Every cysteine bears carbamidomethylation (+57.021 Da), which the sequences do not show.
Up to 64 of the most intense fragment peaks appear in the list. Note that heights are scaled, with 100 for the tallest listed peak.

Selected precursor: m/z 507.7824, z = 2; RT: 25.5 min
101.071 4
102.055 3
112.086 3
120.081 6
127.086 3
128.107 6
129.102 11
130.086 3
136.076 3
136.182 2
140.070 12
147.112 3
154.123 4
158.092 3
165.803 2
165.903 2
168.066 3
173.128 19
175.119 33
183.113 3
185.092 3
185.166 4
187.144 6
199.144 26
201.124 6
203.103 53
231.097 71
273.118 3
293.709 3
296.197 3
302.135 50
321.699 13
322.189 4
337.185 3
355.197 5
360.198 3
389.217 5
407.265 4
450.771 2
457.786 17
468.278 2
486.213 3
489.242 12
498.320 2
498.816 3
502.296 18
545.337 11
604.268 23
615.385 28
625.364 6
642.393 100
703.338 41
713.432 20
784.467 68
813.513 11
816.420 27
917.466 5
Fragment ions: 175.119: y1, 545.337: y5, 642.393: y6, 321.699: y6 2+, 713.432: y7, 784.467: y8, 231.097: b2, 302.135: b3, 158.092: y1-NH3, 625.364: y6-NH3, 203.103: a2, 173.128: int TV-CO, 183.113: int TV-H2O, 201.124: int TV, 355.197: int PGTV, 468.278: int PGTVI, 102.055: Imm-E, 112.086: Imm-R-NH3
Top candidate: TEAAPGTVIR 0.99
Modifications: none
Matched intensity: 59%
Bonds covered: 5 of 9
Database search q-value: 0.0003
Taxon: Bacillus amyloliquefaciens

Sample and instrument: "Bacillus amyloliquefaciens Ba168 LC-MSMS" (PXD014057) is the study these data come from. Taxonomy: Bacillus amyloliquefaciens. Experimental condition: strain: Ba168 (CGMCC 6462); material: culture supernatant proteins; medium: inorganic nitrogen medium (glucose, ammonium sulfate); time: 72 h; extract: ammonium sulfate precipitate, tryptic digest. The enzyme used for digestion was trypsin. Tandem mass spectra were obtained on Q Exactive.